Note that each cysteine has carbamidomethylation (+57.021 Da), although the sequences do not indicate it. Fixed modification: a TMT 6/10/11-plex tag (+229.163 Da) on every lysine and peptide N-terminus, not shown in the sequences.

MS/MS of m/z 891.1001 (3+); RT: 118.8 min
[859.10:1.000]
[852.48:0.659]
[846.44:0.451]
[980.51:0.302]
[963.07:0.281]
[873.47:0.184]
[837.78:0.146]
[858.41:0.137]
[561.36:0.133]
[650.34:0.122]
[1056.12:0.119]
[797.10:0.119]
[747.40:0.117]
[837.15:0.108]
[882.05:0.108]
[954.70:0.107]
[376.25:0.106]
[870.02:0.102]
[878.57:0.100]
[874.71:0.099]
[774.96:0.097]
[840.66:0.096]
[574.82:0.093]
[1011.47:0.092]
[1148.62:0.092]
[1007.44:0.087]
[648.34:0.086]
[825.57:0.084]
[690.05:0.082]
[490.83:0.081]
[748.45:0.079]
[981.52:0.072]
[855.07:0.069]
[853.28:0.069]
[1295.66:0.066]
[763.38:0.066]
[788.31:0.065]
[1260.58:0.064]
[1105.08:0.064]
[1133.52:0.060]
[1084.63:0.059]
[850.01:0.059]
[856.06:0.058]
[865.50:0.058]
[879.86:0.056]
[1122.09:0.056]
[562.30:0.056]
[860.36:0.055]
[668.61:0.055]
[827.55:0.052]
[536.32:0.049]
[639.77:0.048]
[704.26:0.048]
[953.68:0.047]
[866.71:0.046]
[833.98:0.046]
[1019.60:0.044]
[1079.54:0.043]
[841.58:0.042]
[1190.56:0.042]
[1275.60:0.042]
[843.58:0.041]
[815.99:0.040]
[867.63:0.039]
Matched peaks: y(12)^2 (846.44); b(8) (980.51); precursor-H3PO4^3 (858.41); y(3) (650.34); y(1) (376.25); y(5) (878.57); b(10)^2 (574.82); b(17)^2 (1011.47); b(10) or b(19)^2 (1148.62); y(6) (1007.44); b(11)^2 (648.34); b(12)-H2O^2 (690.05); b(8)^2 (490.83); b(8) 13C (981.52); y(13)-H3PO4^2 (855.07); b(11) (1295.66); y(4) (763.38); b(7) (865.50); y(5)-H2O (860.36); y(2) (536.32); b(18)-H3PO4^2 (1019.60); y(8) (1275.60)
Top hit: AHSLGGLDPAFTS(ph)TEDLNCK 0.55; else AHSLGGLDPAFTST(ph)EDLNCK 0.25; else AHSLGGLDPAFT(ph)STEDLNCK 0.15
Source protein: Signal-induced proliferation-associated 1-like protein 3 (SIPA1L3, O60292)
Measured neutral mass: 2670.278 Da

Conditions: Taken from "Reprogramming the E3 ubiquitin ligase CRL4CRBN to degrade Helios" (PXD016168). The specimen is from Homo sapiens. Experimental condition: run type: fraction series; strain: Jurkat; material: cells; health: T-cell acute lymphoblastic leukemia cell line; time: 4 hours; tmt channels: vehicle (DMSO) x3, ALV1 1 µM, ALV2 1 µM; fraction: 5. The digest was prepared with trypsin. These are CID spectra acquired on Orbitrap Fusion Lumos. The fragment scans are low resolution (about ±0.5 m/z).